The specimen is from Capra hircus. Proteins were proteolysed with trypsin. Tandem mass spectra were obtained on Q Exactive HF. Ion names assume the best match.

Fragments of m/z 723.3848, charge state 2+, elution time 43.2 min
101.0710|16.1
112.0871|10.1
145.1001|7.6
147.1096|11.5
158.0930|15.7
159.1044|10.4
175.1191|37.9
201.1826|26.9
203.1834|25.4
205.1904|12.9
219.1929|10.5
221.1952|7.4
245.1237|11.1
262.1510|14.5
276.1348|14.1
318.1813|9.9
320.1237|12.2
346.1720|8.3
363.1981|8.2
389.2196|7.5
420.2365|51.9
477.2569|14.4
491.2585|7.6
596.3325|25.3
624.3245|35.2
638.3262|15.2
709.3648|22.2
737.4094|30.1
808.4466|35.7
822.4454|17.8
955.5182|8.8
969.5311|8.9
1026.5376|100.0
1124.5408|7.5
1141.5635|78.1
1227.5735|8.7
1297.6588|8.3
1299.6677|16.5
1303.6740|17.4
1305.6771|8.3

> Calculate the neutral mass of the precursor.
Subtract 1.00728 from the m/z and multiply the result by 2: 1444.755 Da.

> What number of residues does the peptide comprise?
Residue count: 10.

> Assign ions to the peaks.
imm(Q) 101.0710, imm(R-NH3) 112.0871, y_1-NH3 158.0930, y_1 175.1191, y_2-NH3 245.1237, y_2 262.1510, int FQ 276.1348, int GFL 318.1813, y_3-NH3 346.1720, y_3 363.1981, int GFLA 389.2196, b_1 420.2365, b_2 477.2569, y_4 491.2585, a_3 596.3325, b_3 624.3245, y_5 638.3262, y_6 709.3648, b_4 737.4094, b_5 808.4466, y_7 822.4454, b_6 955.5182, y_8 969.5311, y_9 1026.5376

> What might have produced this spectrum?
(itraq8)-DGFLAFQTSR
ID confidence: near certain
Competing matches: none found